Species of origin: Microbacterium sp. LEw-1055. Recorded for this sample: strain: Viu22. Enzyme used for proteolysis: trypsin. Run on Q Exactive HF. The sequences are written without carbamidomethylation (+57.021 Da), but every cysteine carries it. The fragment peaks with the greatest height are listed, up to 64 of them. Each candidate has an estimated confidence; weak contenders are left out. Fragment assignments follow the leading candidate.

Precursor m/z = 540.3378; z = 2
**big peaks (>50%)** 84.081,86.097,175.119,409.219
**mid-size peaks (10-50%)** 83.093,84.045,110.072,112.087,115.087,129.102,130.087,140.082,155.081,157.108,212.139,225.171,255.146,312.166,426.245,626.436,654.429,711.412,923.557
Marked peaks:
86.097: imm. L/I
112.087: imm. R-NH3
155.081: int(PG)
157.108: y1-H2O
175.119: y1
255.146: y2-NH3
312.166: y3-NH3
409.219: y4-NH3
426.245: y4
626.436: a6
654.429: b6
711.412: y7
923.557: y9
Hits:
1. RLVTAIPGPR [0.90]
Modified residues: none
Chemical formula: C48H86N16O12
Precursor mass error: -0.1 ppm
Matched intensity: 70%
Observed mass: 1078.661 Da